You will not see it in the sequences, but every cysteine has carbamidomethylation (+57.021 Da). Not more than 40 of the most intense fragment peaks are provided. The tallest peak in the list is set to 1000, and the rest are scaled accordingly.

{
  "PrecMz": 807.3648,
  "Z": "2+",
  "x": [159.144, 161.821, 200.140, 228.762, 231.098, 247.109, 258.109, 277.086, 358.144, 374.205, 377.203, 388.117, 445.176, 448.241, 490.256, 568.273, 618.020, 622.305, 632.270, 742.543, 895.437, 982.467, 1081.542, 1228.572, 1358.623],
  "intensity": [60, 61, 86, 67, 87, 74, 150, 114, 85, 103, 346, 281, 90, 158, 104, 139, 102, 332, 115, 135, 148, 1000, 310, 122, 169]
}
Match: GAQEM(ox)VSSSVSSAKET (90%)
Mods: oxidation on M5
Mass error: -6.2 ppm
Explained intensity: 74%
Bonds covered: 7 of 15
Species: Mus musculus
Neutral mass: 1612.715 Da
Peak identities: internal AK = 200.140, y2-H2O = 231.098, internal M(ox)V = 247.109, internal QE = 258.109, internal EM(ox) = 277.086, internal SSAK = 374.205, y3 = 377.203, y4 = 448.241, b6-CH4SO = 568.273, y6 = 622.305, b6 = 632.270, y9 = 895.437, y10 = 982.467, y11 = 1081.542, y12 = 1228.572

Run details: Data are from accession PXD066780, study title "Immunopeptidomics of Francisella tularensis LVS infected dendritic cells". Proteolytic digestion was not part of the sample preparation. What were the spectra measured on? Q Exactive.